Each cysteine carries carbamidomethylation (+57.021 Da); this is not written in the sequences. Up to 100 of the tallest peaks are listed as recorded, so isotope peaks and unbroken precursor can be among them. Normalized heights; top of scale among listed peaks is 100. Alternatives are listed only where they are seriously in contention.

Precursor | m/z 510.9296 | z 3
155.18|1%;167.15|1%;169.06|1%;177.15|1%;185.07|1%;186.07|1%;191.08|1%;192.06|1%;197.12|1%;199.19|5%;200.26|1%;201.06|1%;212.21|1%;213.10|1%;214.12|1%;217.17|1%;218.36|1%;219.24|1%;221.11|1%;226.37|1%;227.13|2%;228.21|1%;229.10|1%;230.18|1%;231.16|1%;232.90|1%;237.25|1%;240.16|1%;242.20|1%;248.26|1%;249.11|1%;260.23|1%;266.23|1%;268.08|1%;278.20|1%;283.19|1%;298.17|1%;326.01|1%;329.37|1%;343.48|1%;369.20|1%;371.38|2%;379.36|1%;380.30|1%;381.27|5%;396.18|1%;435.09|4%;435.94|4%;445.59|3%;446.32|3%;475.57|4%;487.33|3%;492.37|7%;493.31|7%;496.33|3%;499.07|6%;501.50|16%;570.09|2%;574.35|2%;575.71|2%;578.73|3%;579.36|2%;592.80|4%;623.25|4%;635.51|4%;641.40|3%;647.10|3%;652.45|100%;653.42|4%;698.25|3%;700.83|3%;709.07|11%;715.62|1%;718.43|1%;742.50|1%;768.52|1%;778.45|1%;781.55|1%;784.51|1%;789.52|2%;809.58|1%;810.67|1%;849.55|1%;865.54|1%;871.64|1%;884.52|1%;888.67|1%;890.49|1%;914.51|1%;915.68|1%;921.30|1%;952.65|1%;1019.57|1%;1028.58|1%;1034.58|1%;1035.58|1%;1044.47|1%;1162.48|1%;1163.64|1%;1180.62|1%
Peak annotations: none
Rank 1: unassigned
Precursor neutral mass: 1529.767 Da

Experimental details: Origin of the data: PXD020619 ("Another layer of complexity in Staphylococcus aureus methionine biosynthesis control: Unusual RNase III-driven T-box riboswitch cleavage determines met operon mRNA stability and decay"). Sampled organism(s): Staphylococcus aureus subsp. aureus str. Newman. Glass-bead lysis, TCEP reduction, iodoacetamide alkylation, tryptic in-solution digest, C18 ZipTip desalting; nanoLC (20 cm C18, 180 min acetonitrile gradient) on Orbitrap Elite/Velos Pro, full scan at 60,000 resolution, top-20 CID MS/MS in ion trap. Recorded for this sample: strain: Newman; material: cells; medium: chemically defined medium without methionine; treatment: methionine addition after methionine deprivation; dose: 10 mM methionine. The peptides result from digestion with trypsin. Low-resolution MS/MS; allow 0.5 m/z on fragment masses.